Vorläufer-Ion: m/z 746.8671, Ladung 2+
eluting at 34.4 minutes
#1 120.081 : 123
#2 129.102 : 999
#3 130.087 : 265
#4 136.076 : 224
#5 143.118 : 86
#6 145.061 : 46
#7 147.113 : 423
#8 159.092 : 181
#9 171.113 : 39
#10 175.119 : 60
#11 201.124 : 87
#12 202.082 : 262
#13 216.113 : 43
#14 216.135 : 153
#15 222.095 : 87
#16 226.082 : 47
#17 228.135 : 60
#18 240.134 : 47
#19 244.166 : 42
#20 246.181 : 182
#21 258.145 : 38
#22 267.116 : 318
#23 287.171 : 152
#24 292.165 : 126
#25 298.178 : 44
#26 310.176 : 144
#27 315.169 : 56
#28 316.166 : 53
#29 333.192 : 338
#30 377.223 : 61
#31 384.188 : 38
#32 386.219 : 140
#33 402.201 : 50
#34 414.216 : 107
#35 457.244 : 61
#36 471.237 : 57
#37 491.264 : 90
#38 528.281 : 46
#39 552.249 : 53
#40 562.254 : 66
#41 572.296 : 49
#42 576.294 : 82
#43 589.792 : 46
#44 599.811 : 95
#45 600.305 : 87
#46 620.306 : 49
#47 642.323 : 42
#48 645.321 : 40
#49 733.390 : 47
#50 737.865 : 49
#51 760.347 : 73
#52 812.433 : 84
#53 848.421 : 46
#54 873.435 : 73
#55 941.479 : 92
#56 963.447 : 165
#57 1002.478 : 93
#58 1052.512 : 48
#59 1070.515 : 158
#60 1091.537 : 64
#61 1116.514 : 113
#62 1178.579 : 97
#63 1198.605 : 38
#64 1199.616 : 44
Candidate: SGGLSKDDIENMVK, confident, 99%
Modified residues: none
Elemental formula: C61H105N17O24S
Monoisotopic mass: 1491.7239 Da
Precursor mass error: -2.9 ppm
Intensity explained: 51%
Cleavages seen: 12 of 13
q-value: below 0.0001
Protein: Stress-70 protein, mitochondrial (Hspa9, P38647)
Location: 550-563
Annotated peaks: [(129.102, "y1-H2O"), (130.087, "y1-NH3"), (145.061, "b2"), (147.113, "y1"), (202.082, "b3"), (228.135, "int. GGL"), (240.134, "int. GLS-H2O"), (246.181, "y2"), (258.145, "int. GLS"), (287.171, "a4"), (315.169, "b4"), (377.223, "y3"), (384.188, "b5-H2O"), (402.201, "b5"), (491.264, "y4"), (589.792, "y10++"), (620.306, "y5"), (645.321, "b7"), (733.390, "y6"), (737.865, "precursor-H2O++"), (760.347, "b8"), (848.421, "y7"), (873.435, "b9"), (963.447, "y8"), (1002.478, "b10"), (1091.537, "y9"), (1116.514, "b11"), (1178.579, "y10")]

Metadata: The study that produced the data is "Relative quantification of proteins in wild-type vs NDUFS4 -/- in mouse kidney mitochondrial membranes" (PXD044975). The sample was prepared from Mus musculus. Cleaved with trypsin. MS instrument: Q Exactive HF | fragmentation: HCD.